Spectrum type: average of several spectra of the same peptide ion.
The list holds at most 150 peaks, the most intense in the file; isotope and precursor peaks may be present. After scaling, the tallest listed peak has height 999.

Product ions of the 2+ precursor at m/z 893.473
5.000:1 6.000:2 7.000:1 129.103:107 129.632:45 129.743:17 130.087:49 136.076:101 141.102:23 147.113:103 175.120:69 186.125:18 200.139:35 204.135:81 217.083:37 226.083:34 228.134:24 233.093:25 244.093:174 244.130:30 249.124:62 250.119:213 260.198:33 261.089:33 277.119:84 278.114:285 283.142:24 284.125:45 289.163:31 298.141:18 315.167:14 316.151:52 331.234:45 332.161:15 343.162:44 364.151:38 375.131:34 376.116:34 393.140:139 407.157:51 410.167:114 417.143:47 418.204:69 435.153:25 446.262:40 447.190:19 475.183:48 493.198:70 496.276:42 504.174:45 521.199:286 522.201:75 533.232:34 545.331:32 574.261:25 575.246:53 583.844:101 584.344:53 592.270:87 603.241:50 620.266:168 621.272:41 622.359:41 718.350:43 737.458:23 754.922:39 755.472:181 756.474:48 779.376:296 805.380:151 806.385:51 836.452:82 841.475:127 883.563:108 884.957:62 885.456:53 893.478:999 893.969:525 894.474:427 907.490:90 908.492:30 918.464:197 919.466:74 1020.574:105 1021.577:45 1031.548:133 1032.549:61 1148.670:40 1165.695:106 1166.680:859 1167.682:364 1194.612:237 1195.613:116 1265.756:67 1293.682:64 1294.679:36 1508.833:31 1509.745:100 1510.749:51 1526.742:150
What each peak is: 129.103 is y1-H2O+, 130.087 is y1-NH3+, 136.076 is imm Y, 147.113 is y1+, 200.139 is internal-QV-CO, 228.134 is internal-QV, 244.093 is internal-DQ, 244.130 is internal-N[Deamidated]K, 250.119 is a2+, 260.198 is y2+, 261.089 is b2-NH3+, 278.114 is b2+, 284.125 is internal-PAN[Deamidated], 315.167 is internal-AN[Deamidated]K, 331.234 is y3+, 343.162 is internal-DQV, 375.131 is b3-H2O+, 376.116 is b3-NH3+, 393.140 is b3+, 407.157 is internal-YDQ, 446.262 is y4+, 493.198 is a4+, 496.276 is internal-PIVDA, 504.174 is b4-NH3+, 521.199 is b4+, 522.201 is b4+ isotope, 545.331 is y5+, 583.844 is y11++, 584.344 is y11++ isotope, 592.270 is a5+, 603.241 is b5-NH3+, 620.266 is b5+, 621.272 is b5+ isotope, 622.359 is internal-PAN[Deamidated]KPI, 737.458 is y7-H2O+, 754.922 is y14++, 755.472 is y7+, 756.474 is y7+ isotope, 836.452 is y15++, 883.563 is y8+, 884.957 is precursor-NH3++, 885.456 is precursor-NH3++ isotope, 893.478 is precursor++, 893.969 is precursor++ isotope, 894.474 is precursor++ 2nd isotope, 1148.670 is y11-H2O+, 1166.680 is y11+, 1167.682 is y11+ isotope, 1265.756 is y12+, 1508.833 is y14+, 1526.742 is b14+
Best hit: NYDQVPAN[Deamidated]KPIVDAIK - 99%
Modified residues: deamidation on N8; Chemical formula: C80H128N20O26; Calculated mass: 1784.9309 Da; Share of listed intensity explained: 68%; Bonds covered: 12 of 15

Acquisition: The sample comes from Escherichia coli. Method used for fragmentation: HCD.